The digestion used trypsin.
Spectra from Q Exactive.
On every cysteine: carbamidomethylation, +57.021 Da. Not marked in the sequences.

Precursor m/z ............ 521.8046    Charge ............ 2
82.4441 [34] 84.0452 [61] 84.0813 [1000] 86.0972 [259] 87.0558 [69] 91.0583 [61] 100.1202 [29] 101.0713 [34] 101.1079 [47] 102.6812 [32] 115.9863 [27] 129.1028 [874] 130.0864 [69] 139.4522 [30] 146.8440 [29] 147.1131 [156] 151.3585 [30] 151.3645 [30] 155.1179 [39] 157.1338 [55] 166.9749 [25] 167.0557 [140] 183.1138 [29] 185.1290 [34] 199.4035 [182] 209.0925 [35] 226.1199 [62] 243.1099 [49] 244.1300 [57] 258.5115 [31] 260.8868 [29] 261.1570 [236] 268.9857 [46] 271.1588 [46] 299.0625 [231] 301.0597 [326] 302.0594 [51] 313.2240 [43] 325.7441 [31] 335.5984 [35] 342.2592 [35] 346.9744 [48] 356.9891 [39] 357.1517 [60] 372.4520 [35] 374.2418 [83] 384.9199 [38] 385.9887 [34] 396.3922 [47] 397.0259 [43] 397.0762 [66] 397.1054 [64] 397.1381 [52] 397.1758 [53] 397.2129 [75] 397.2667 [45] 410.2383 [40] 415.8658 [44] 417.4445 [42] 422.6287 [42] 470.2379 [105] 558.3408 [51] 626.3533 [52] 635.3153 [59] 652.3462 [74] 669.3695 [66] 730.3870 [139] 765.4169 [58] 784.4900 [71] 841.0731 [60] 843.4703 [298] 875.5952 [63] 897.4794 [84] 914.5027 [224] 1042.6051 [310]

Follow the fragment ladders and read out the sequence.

Precursor: m/z 521.8046; charge: 2+; neutral mass: 1041.595 Da.

y series, C-terminal end first, starting from the mass of water plus a proton (19.018):
y1 147.1131: +128.0953 = K
y2 261.1570: +114.0439 = N
y3 374.2418: +113.0848 = L/I
y? 730.3870: +356.1452 = a gap, left open
y? 843.4703: +113.0833 = L/I
y? 914.5027: +71.0324 = A
From the last y ion to the whole peptide (MH+): 128.10 = K

Series: b; read from: N-terminus; start: a proton (1.007):
b? 313.2240: +312.2167 = perhaps R + R
b? 669.3695: +356.1455 = a gap, left open
Between the last b ion and the whole peptide (MH+ - H2O): 355.22 = a gap, left open

So far the sequence reads KAL[gap 356.1455]LNK, with masses in place of the unread parts. L is written for L/I.

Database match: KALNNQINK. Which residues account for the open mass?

The gap of 356.1455 is NNQ, calculated 356.144.
The whole peptide comes to 1041.593 Da, against 1041.595 measured.

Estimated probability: 99%
What each peak is:
- imm Q-NH3, 84.0452
- imm K-NH3, 84.0813
- imm L/I, 86.0972
- imm N, 87.0558
- imm Q, 101.0713
- a1, 101.1079
- y1-H2O, 129.1028
- y1-NH3, 130.0864
- y1, 147.1131
- b2-NH3, 183.1138
- y2-NH3, 244.1300
- y2, 261.1570
- b5++, 271.1588
- b3, 313.2240
- NNQ internal, 357.1517
- y3, 374.2418
- b4-NH3, 410.2383
- LNNQ internal, 470.2379
- b6-NH3, 652.3462
- b6, 669.3695
- y6, 730.3870
- y7, 843.4703
- y8-NH3, 897.4794
- y8, 914.5027
- p, 1042.6051